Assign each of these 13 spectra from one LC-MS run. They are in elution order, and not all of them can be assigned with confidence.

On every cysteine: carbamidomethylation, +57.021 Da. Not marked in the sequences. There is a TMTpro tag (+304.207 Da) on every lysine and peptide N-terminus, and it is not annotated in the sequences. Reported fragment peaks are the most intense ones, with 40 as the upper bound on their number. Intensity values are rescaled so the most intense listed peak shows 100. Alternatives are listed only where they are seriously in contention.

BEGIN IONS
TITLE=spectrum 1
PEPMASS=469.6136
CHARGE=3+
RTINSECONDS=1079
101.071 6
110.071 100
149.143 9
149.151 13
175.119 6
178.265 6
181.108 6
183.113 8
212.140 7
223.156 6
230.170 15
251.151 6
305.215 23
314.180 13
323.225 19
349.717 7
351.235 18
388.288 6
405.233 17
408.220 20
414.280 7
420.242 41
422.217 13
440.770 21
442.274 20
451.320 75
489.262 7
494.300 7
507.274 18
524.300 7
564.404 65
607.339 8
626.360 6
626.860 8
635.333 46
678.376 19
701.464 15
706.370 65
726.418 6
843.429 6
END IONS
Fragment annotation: y1 = 451.320, y2 = 564.404, y3 = 701.464, y3 2+ = 351.235, y6 2+ = 494.300, b1 = 420.242, b2 = 507.274, b3 = 635.333, b4 = 706.370, b5 = 843.429, b5 2+ = 422.217, y5-NH3 2+ = 442.274, b2-H2O = 489.262, a3 = 607.339, a4 = 678.376, HL-CO internal = 223.156, HL internal = 251.151, imm(Q) = 101.071, imm(H) = 110.071, intact tag = 305.215
Rank 1: N[+0.9840]SQAHLK
Match confidence: confident

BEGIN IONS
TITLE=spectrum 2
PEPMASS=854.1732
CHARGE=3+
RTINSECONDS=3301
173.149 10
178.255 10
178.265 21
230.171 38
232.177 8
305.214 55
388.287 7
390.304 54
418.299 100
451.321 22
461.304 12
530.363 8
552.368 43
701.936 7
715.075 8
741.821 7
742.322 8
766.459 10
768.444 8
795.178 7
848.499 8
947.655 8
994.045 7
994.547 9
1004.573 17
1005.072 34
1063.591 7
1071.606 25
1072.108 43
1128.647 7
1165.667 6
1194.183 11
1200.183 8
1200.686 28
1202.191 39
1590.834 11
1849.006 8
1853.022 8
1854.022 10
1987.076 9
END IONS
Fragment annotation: y1 = 451.321, y2 = 552.368, y4 = 768.444, y13 2+ = 1071.606, b1 = 418.299, b3 = 947.655, b7 2+ = 701.936, b8 2+ = 766.459, b12 2+ = 1004.573, a1 = 390.304, intact tag = 305.214, b12 2+ isotope = 1005.072, y13 2+ isotope = 1072.108
Rank 1: IPKPSRDELFTDTK with an M+1 precursor
Match confidence: confident

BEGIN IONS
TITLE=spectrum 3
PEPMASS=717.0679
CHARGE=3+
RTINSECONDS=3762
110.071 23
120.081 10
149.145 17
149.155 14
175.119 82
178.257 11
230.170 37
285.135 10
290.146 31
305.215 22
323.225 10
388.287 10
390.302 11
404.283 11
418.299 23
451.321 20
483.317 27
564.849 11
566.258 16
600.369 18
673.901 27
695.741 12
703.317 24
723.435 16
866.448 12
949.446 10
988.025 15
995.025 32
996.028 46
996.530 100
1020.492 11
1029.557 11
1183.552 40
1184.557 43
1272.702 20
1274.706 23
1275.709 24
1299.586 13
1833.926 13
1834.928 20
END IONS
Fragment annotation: y1 = 175.119, y2 = 290.146, y4 = 566.258, y5 = 703.317, y7 = 949.446, y8 = 1020.492, y9 = 1183.552, b1 = 418.299, b3 2+ = 483.317, b4 2+ = 564.849, b5 2+ = 600.369, b6 2+ = 673.901, b7 2+ = 723.435, a1 = 390.302, HF internal = 285.135, imm(H) = 110.071, imm(F) = 120.081, intact tag = 305.215, y9 isotope = 1184.557
Rank 1: LKDYAFVHFEDR with an M+1 precursor
Match confidence: confident

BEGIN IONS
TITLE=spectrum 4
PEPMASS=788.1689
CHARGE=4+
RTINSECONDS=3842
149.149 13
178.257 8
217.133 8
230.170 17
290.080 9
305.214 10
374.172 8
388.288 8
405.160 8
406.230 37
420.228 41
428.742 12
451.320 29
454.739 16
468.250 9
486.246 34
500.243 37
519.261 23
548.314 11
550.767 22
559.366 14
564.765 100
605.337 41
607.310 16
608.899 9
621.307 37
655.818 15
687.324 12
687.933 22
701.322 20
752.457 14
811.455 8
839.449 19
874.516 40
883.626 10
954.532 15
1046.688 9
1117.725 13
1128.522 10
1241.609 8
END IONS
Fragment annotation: y1 = 451.320, y2 = 883.626, y3 = 1046.688, y4 = 1117.725, y4 2+ = 559.366, y5 2+ = 608.899, y7 2+ = 687.933, y8 2+ = 752.457, y10 2+ = 874.516, y11 2+ = 954.532, b2 = 548.314, b3 = 605.337, b5 = 839.449, b5 2+ = 420.228, b6 2+ = 500.243, b7 = 1128.522, b7 2+ = 564.765, b8 = 1241.609, b8 2+ = 621.307, b9 2+ = 701.322, a5 = 811.455, CE internal = 290.080, PFE internal = 374.172, CPF internal = 405.160, intact tag = 305.214
Rank 1: GWGPHCEICPFEGTVAYKK with an M+1 precursor
Match confidence: confident

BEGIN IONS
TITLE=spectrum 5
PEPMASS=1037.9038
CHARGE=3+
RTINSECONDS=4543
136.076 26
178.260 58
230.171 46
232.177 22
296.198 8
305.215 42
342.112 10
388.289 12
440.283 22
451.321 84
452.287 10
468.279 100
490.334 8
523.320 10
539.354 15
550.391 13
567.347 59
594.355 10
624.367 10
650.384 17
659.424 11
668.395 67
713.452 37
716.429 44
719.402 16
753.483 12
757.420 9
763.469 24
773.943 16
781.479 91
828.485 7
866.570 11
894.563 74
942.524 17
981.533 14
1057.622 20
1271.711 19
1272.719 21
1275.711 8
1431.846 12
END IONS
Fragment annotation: y1 = 451.321, y2 = 550.391, y3 = 713.452, y4 = 828.485, y5 = 942.524, y7 = 1431.846, y7 2+ = 716.429, y8 2+ = 773.943, b1 = 468.279, b2 = 567.347, b3 = 668.395, b4 = 781.479, b5 = 894.563, b6 = 1057.622, b8 = 1272.719, b3-H2O = 650.384, b4-H2O = 763.469, a1 = 440.283, a2 = 539.354, a4 = 753.483, a5 = 866.570, GK internal = 490.334, N[+0.9840]GKN internal = 719.402, imm(Y) = 136.076, intact tag = 305.215
Rank 1: YVTLIYTNYEN[+0.9840]GKNDYVK with an M+1 precursor
Match confidence: fairly confident

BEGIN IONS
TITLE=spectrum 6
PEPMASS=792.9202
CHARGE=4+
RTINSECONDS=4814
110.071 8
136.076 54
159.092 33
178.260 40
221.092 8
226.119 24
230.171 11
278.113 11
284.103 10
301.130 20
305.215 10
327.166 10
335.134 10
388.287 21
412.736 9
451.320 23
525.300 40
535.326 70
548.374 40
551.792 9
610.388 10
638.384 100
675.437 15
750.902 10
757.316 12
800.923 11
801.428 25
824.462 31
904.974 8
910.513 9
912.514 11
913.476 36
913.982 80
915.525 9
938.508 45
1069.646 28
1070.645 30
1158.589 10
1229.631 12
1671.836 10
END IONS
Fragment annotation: y1 = 451.320, y6 = 1069.646, y6 2+ = 535.326, y10 2+ = 800.923, y12 2+ = 913.476, b2 = 525.300, b3 = 638.384, b4 = 824.462, b5 = 938.508, b7 = 1158.589, b8 = 1229.631, y12-NH3 2+ = 904.974, a3 = 610.388, a5 = 910.513, YG internal = 221.092, PQ internal = 226.119, NY internal = 278.113, WN internal = 301.130, PQT internal = 327.166, NYG internal = 335.134, PQTWED internal = 757.316, imm(H) = 110.071, imm(Y) = 136.076, imm(W) = 159.092, intact tag = 305.215, y10 2+ isotope = 801.428, y12 2+ isotope = 913.982, y6 isotope = 1070.645
Rank 1: GYIWNYGALPQTWEDPHLRDK with an M+1 precursor
Match confidence: confident

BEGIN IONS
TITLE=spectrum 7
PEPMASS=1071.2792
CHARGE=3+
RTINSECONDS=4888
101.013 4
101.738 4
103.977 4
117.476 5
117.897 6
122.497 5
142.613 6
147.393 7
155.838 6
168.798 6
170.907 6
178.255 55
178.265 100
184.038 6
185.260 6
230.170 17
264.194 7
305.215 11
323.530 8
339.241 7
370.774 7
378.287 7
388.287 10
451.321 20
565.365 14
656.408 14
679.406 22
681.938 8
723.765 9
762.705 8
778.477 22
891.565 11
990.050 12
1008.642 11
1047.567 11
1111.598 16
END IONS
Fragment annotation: y1 = 451.321, y2 = 565.365, y3 = 679.406, y4 = 778.477, y5 = 891.565, b3 = 1008.642, b6 2+ = 656.408, b11 2+ = 990.050, intact tag = 305.215
Rank 1: RKDGVFLYFEDNAGVIVNNK with an M+1 precursor
Match confidence: tentative
Runners-up: RKDGVFLYFEDN[+0.9840]AGVIVNNK - tentative

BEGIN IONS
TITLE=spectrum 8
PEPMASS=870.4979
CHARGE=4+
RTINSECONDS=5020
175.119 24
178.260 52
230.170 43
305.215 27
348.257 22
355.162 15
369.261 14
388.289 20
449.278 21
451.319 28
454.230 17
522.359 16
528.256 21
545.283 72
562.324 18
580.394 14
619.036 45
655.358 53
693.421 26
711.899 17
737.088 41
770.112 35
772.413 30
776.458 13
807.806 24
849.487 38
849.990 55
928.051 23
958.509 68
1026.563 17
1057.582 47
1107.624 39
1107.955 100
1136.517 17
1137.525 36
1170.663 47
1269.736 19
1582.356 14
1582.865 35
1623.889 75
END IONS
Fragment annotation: y1 = 175.119, y4 = 545.283, y6 = 772.413, y8 = 958.509, y9 = 1057.582, y10 = 1170.663, y11 = 1269.736, y14 = 1623.889, b1 2+ = 369.261, b2 2+ = 449.278, b4 2+ = 562.324, b6 2+ = 655.358, b7 2+ = 711.899, b8 2+ = 928.051, b8 3+ = 619.036, b11 3+ = 737.088, b12 3+ = 770.112, b13 3+ = 807.806, y4-NH3 = 528.256, PQE internal = 355.162, PQEV internal = 454.230, intact tag = 305.215
Rank 1: KCPEADLKPQEVLVSVNIPWSR with an M+1 precursor
Match confidence: confident

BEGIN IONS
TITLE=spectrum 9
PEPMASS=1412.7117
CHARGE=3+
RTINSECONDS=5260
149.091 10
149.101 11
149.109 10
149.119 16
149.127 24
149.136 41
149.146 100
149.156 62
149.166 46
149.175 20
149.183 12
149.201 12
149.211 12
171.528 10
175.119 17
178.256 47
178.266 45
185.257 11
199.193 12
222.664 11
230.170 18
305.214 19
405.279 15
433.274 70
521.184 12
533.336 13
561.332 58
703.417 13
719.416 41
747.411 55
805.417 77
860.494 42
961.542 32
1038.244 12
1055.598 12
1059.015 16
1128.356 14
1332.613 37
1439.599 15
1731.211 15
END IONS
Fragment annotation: y1 = 175.119, y9 = 805.417, y15 = 1332.613, b1 = 433.274, b2 = 561.332, b3 = 747.411, b4 = 860.494, b5 = 961.542, a1 = 405.279, a2 = 533.336, a3 = 719.416, intact tag = 305.214
Rank 1: QQWITPFTNGDKIGCFALSEPGNGSDAGAASTTAR with an M+2 precursor
Match confidence: doubtful
Runners-up: QQWITPFTN[+0.9840]GDKIGCFALSEPGNGSDAGAASTTAR with an M+1 precursor - doubtful

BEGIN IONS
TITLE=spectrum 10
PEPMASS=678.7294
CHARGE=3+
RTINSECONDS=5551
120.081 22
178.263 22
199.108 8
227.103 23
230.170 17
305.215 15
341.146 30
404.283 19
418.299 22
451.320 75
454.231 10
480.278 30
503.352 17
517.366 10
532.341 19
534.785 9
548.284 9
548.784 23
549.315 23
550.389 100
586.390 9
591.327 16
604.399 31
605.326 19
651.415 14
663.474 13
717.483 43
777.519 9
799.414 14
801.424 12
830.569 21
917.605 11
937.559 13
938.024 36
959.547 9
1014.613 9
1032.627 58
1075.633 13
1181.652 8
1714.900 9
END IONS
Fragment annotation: y1 = 451.320, y5 = 959.547, y5 2+ = 480.278, b1 = 418.299, b2 = 517.366, b8 = 1075.633, imm(F) = 120.081, intact tag = 305.215
Rank 1: IVAATLSDPELFK with a sodium ion in place of a proton (+21.982 Da) (unlocalised)
Match confidence: tentative

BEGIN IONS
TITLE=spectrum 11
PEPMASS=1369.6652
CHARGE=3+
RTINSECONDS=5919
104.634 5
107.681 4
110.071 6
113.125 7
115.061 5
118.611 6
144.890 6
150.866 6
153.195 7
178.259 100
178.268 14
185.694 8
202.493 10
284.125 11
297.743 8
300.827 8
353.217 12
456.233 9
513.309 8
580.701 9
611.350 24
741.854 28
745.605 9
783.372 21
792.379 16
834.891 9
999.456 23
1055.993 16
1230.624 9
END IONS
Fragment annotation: y2 = 611.350, b2 = 513.309, b8 = 1230.624, b10 2+ = 741.854, b11 2+ = 792.379, b15 2+ = 999.456, b16 2+ = 1055.993, b11-H2O 2+ = 783.372, PAD internal = 284.125, PAIA internal = 353.217, imm(H) = 110.071
Rank 1: AHCLSEVEHDTMPADLPAIAADFVEDQEVCK with an M+1 precursor
Match confidence: tentative

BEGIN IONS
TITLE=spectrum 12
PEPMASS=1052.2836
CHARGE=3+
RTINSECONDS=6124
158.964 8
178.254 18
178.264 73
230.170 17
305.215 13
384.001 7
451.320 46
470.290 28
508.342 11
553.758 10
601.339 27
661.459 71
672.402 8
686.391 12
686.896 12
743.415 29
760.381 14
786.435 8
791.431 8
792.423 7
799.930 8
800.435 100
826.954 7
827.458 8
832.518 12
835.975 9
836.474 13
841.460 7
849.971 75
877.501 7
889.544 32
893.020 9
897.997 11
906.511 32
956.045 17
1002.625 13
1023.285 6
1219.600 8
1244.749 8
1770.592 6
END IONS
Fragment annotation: y1 = 451.320, y3 = 661.459, y5 = 832.518, y6 = 889.544, y7 = 1002.625, y9 = 1244.749, b3 2+ = 470.290, b5 2+ = 601.339, b7 2+ = 686.391, b8 2+ = 743.415, b9 2+ = 800.435, b10 2+ = 849.971, b11 2+ = 906.511, b12 2+ = 956.045, b9-H2O 2+ = 791.431, b10-NH3 2+ = 841.460, b11-NH3 2+ = 897.997, intact tag = 305.215, b7 2+ isotope = 686.896
Rank 1: KSDFN[+0.9840]GLNNVLVIELGGNPLK
Match confidence: confident

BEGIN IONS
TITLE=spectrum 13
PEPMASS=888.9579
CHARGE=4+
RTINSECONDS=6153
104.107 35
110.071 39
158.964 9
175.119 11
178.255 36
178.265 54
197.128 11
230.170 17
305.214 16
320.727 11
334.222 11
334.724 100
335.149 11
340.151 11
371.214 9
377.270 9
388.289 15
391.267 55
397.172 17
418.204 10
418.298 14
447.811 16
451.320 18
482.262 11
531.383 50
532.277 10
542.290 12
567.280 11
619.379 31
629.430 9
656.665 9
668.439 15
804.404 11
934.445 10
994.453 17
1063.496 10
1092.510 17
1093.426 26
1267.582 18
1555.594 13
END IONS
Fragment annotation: y1 = 175.119, y3 = 418.204, y10 = 1093.426, y14 = 1555.594, y15 2+ = 994.453, y17 2+ = 1092.510, b1 = 418.298, b2 = 531.383, b3 = 668.439, b3 2+ = 334.724, b4 2+ = 391.267, b5 2+ = 447.811, b8 2+ = 619.379, PV internal = 197.128, PVK internal = 629.430, imm(H) = 110.071, intact tag = 305.214
Rank 1: LLHLLLDDMPVKPYSDGEGGMEDENR with an M+1 precursor
Match confidence: fairly confident

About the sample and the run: Sample organism: Mus musculus. Sample conditions: material: heart. Peptides were generated by digestion with trypsin. Instrument used: Orbitrap Fusion Lumos. Fragmentation used: HCD.